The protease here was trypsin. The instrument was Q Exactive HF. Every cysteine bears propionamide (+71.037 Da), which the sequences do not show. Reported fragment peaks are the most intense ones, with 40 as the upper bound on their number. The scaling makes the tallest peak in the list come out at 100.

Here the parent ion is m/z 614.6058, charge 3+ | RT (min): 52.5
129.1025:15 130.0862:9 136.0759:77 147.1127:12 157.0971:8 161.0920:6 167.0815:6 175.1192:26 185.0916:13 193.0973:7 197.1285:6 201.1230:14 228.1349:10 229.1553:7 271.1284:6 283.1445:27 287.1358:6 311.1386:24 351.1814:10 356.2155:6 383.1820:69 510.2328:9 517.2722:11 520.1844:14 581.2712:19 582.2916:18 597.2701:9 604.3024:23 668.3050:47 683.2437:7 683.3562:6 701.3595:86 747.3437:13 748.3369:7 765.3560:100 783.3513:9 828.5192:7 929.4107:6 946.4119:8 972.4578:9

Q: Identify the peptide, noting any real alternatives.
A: {"YFVQGMGYMPSASM[+15.9949]TR": "almost certain, 99%"}

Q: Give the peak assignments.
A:
y(7)	765.3560
y(7)-CH4SO	701.3595
imm. Y	136.0759
y(7) 2+	383.1820
y(6)	668.3050
a(2)	283.1445
y(1)	175.1192
b(2)	311.1386
y(6)-CH4SO	604.3024
y(5)	581.2712
int(PS)	185.0916
y(7)-H2O	747.3437
y(5)-CH4SO	517.2722
int(VQ)	228.1349
y(7)-CH4SO 2+	351.1814
b(7)	783.3513
y(4)	510.2328
int(PS-CO)	157.0971
b(8)	946.4119
y(7)-NH3	748.3369
int(PS-H2O)	167.0815

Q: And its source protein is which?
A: Protein NDRG1 (NDRG1, Q3SYX0), residues 307 to 322.

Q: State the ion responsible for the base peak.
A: The ion at m/z 765.3560 is y(7), corresponding to the last 7 residues (PSASMTR), charge 1+.

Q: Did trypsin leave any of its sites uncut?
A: No missed sites.

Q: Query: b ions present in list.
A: b2, b7 and b8.